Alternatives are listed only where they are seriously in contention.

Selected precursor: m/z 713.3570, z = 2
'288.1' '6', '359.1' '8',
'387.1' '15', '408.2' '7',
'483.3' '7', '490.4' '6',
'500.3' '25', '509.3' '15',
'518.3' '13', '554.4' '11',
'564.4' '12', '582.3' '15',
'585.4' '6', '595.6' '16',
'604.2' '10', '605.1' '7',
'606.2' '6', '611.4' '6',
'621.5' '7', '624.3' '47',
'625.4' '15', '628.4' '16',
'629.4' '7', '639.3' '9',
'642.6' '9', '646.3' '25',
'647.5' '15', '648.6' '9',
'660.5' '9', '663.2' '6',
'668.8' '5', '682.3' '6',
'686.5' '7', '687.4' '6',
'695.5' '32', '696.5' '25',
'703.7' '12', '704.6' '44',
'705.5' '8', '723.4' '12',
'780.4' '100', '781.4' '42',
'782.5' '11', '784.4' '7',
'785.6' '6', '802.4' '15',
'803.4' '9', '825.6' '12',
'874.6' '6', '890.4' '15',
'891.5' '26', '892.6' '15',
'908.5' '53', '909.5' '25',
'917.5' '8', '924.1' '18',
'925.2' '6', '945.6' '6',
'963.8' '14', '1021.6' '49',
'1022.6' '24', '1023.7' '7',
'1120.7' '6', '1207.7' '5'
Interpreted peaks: 780.4 [y7], 908.5 [y8], 1021.6 [y9], 624.3 [y5], 704.6 [parent-H2O^2], 781.4 [y7 M+1], 891.5 [y8-NH3], 500.3 [b5-H2O], 646.3 [b6], 909.5 [y8 M+1], 1022.6 [y9 M+1], 628.4 [b6-H2O], 625.4 [y5 M+1], 802.4 [b8], 509.3 [y4], 387.1 [b4-H2O], 892.6 [y8-NH3 M+1], 518.3 [b5], 723.4 [y6], 803.4 [b8 M+1], 917.5 [b9], 784.4 [b8-H2O], 408.2 [y3], 1120.7 [y10], 288.1 [b3-H2O], 490.4 [a5], 1207.7 [y11]
Best candidate: MSSVLQGVDTNFK - firm, 99%
Theoretical neutral mass: 1424.6970 Da
Precursor error: +1.7 ppm
Intensity explained: 63%
Bonds covered: 9 of 12
Precursor neutral mass: 1424.699 Da

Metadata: Sample conditions: run type: fraction series; organism: Methanosaeta and Candidatus Velamenicoccus archaeovorus (enrichment culture); material: cells; medium: methanogenic medium with limonene as carbon source; extract: 10 000 S pellet (10kS cells); fraction: gel slice 01. Enzyme used for proteolysis: trypsin. Fragmentation was carried out by CID, with LTQ Orbitrap Velos as the instrument. Fragment m/z values are accurate only to about 0.5.